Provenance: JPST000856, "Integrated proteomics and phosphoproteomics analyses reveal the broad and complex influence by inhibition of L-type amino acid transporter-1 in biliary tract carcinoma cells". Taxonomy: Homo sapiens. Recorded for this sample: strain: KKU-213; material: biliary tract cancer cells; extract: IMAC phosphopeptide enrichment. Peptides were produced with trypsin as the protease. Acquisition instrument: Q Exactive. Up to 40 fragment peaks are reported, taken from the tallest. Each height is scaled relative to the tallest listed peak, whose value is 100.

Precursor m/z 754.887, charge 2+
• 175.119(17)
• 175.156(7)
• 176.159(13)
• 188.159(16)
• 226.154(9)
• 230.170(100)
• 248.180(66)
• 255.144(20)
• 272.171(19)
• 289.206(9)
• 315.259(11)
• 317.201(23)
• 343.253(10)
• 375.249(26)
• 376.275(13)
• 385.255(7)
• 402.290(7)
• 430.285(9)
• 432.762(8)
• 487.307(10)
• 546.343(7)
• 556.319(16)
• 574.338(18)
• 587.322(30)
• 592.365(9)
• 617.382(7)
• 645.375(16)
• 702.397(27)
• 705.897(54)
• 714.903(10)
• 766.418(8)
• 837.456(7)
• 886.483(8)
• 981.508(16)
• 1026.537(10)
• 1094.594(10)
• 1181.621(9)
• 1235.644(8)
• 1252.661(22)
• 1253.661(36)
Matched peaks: 175.119 is y1; 272.171 is y2; 385.255 is y3; 317.201 is b1; 430.285 is b2; 487.307 is b3; 574.338 is b4; 645.375 is b5; 702.397 is b6; 886.483 is b8; 255.144 is y2-NH3; 766.418 is y8-H3PO4; 837.456 is y9-H3PO4; 981.508 is y11-H3PO4; 1094.594 is y12-H3PO4; 1026.537 is b10-H3PO4; 289.206 is a1; 402.290 is a2; 546.343 is a4; 617.382 is a5; 705.897 is precursor-H3PO4++; 230.170 is intact tag
ID: (tmt)-SLGSAGPSGT(ph)LPR (90%); alternatively (tmt)-SLGSAGPS(ph)GTLPR (10%)
The doubt is over which residue is modified.
Elemental formula: C58[13C]4H107N17[15N]O23P; Calculated mass: 1507.7599 Da; Intensity explained: 56%; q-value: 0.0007; Protein: RelA-associated inhibitor (PPP1R13L, Q8WUF5); Protein's organism: Homo sapiens